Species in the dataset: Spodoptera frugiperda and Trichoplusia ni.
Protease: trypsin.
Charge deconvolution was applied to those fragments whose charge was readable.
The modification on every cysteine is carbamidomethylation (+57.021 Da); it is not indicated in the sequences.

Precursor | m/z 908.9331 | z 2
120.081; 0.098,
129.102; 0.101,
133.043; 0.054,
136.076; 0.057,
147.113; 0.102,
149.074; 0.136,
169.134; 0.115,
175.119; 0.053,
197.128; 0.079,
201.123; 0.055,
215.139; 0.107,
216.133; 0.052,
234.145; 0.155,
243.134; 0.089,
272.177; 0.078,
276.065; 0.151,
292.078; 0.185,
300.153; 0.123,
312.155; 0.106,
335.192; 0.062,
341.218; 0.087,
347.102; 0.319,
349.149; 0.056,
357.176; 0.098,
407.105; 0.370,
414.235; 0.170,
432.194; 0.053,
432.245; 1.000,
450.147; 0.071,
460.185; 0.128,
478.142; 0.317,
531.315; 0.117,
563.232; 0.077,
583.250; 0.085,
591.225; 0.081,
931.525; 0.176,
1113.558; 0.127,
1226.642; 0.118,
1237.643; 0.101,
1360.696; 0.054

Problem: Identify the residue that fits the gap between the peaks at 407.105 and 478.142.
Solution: The gap comes to 71.037. The residue that fits is alanine (A), residue mass 71.037.

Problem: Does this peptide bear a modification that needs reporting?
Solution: None to report.

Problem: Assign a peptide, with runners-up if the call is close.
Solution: MCDAIISFANYVPTSK
Est. probability: 0.99

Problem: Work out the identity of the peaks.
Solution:
- y1, 147.113
- y2, 234.145
- y3, 335.192
- y4, 432.245
- y5, 531.315
- y10, 1113.558
- y11, 1226.642
- b2, 292.078
- b3, 407.105
- b4, 478.142
- b5, 591.225
- y1-H2O, 129.102
- y2-H2O, 216.133
- y4-H2O, 414.235
- a4, 450.147
- a5, 563.232
- int. VP-CO, 169.134
- int. VP, 197.128
- int. IS, 201.123
- int. CD, 276.065
- int. DAI, 300.153
- int. CDA, 347.102
- int. ANY, 349.149
- int. CDAI, 460.185
- imm. F, 120.081
- imm. C(cam), 133.043
- imm. Y, 136.076

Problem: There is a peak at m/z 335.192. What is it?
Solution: The peak at m/z 335.192 is assigned to y3, which represents the last 3 residues (TSK), charge 1+.

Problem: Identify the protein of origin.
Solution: non-specific serine/threonine protein kinase (LOC118273317, A0A9R0EN28, Spodoptera frugiperda), residues 2398 to 2413 (not unique: other genes encoding it, 1).

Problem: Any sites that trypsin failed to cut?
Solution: Zero missed sites.

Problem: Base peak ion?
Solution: What appears at m/z 432.245 is y4, namely the last 4 residues (PTSK), charge 1+.